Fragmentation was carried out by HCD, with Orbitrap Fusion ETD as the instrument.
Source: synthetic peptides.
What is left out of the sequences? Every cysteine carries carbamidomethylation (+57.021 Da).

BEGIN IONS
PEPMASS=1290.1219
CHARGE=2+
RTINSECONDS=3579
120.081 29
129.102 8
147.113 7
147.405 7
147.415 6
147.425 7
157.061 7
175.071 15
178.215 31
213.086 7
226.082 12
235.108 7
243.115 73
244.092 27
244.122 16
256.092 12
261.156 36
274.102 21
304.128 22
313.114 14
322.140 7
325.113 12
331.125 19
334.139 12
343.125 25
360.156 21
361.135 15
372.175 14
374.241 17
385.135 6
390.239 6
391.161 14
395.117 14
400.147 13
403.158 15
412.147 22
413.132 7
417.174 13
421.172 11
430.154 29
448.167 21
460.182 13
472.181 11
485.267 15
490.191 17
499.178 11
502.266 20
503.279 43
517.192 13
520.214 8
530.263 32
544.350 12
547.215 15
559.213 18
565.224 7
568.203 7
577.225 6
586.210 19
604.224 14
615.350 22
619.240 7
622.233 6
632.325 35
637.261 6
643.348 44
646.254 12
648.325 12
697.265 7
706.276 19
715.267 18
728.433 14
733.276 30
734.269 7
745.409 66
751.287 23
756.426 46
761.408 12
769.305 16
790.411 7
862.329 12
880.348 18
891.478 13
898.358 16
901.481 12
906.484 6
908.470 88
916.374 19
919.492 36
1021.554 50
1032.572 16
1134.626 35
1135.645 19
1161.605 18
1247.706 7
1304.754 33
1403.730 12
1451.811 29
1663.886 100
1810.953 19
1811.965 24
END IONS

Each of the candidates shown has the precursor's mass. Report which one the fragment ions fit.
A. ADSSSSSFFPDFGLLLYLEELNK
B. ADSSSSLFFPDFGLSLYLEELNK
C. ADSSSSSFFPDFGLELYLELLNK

A
Matched b and y fragment ions: 20 for A, 11 for B and 15 for C.

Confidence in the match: 0.90
Ions assigned:
immonium F: 120.081
y1-H2O+: 129.102
y1+: 147.113
int. SS-H2O: 157.061
int. SS: 175.071
int. PD: 213.086
int. SF: 235.108
b3-H2O+: 256.092
y2+: 261.156
b3+: 274.102
int. SSF-H2O: 304.128
int. SSF: 322.140
b4-H2O+: 343.125
int. FPD: 360.156
b4+: 361.135
int. LEE: 372.175
y3+: 374.241
int. LLY: 390.239
int. PDFG: 417.174
b5-H2O+: 430.154
b5+: 448.167
y4-H2O+: 485.267
y4+: 503.279
b6-H2O+: 517.192
int. PDFGL: 530.263
b7-H2O+: 604.224
b7+: 622.233
y5+: 632.325
int. PDFGLL: 643.348
y6+: 745.409
b8-H2O+: 751.287
b8+: 769.305
b9-H2O+: 898.358
y7+: 908.470
b9+: 916.374
y8+: 1021.554
y9+: 1134.626
y9+ M+1: 1135.645
y10+: 1247.706
y11+: 1304.754
y12+: 1451.811
y14+: 1663.886
y15+: 1810.953
y15+ M+1: 1811.965